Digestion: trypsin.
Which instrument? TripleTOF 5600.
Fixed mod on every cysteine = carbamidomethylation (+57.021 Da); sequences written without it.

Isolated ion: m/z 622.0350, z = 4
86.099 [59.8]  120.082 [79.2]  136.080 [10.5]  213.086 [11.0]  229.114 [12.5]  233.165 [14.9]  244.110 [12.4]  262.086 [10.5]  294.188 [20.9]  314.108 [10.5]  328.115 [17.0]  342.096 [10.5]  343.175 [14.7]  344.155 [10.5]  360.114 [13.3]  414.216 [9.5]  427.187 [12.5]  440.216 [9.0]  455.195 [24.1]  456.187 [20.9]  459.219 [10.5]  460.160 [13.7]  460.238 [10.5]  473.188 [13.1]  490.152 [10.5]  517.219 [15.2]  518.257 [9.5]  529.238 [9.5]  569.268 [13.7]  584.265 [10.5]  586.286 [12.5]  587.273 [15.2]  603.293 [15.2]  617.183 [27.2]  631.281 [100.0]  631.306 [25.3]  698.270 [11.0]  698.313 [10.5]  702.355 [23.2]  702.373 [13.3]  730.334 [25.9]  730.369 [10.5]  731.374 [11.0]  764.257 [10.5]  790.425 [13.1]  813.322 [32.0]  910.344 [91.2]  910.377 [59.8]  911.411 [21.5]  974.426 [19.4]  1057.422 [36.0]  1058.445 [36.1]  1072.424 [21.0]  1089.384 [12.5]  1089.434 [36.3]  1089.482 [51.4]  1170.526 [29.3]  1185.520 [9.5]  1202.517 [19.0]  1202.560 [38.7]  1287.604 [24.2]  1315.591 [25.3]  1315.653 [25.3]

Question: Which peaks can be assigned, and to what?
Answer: 631.28 b6, 120.08 F immonium, 86.10 L/I immonium, 910.38 y7, 1089.43 b10, 1057.42 y8, 813.32 y6, 1170.53 y9, 617.18 internal-PDDCE, 730.33 b7, 1315.59 b12, 1287.60 a12, 1072.42 b10-NH3, 974.43 b9, 1202.52 b11, 473.19 internal-EDDL, 698.27 y5, 1185.52 b11-NH3

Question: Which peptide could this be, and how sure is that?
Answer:
1. DRTSGNVEDDLIIFPDDCEFK | 0.99